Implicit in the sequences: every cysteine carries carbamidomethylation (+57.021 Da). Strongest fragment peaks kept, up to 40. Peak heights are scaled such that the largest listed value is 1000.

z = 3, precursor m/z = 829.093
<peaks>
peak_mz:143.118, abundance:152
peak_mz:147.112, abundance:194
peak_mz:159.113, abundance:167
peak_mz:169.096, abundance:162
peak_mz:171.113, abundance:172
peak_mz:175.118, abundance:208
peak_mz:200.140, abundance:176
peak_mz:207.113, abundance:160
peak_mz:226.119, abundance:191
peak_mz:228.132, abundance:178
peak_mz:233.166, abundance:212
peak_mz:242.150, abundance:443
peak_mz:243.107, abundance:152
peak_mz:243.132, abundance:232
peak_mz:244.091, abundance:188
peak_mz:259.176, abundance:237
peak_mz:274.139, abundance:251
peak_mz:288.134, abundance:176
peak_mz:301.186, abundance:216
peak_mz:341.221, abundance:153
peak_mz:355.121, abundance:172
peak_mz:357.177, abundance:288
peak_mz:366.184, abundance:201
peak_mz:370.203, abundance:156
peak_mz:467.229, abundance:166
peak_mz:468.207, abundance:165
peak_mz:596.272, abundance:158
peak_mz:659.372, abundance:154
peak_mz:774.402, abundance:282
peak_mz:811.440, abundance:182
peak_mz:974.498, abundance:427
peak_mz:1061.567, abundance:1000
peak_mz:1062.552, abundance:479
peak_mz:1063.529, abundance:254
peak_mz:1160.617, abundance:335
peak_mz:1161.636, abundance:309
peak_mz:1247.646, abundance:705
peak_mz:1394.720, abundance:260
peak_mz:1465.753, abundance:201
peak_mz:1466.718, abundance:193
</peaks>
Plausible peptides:
* AGLQNELFFAFSVSSLDTEKGPK (0.99)
Molecular formula: C113H173N27O36 | Matched intensity: 53% | Cleavages seen: 11 of 22 | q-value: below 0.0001 | Protein: Zona pellucida-binding protein 1 (ZPBP, Q9BS86) | Location: 224-246 | Organism: Homo sapiens
Identified fragments: 143.118 (internal-GL-CO) | 147.112 (y1) | 171.113 (internal-GL) | 242.150 (b3) | 243.107 (internal-QN) | 243.132 (internal-EL) | 244.091 (internal-NE) | 274.139 (internal-SVS) | 301.186 (y3) | 357.177 (internal-NEL) | 366.184 (internal-FFA) | 370.203 (b4) | 467.229 (b5-NH3) | 596.272 (b6-NH3) | 659.372 (y6) | 774.402 (y7) | 974.498 (y9) | 1160.617 (y11) | 1247.646 (y12) | 1394.720 (y13) | 1465.753 (y14)

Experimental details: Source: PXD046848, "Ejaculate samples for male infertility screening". In terms of species, the sample is from Homo sapiens. The proteins were cleaved with trypsin. Instrument = Q Exactive HF.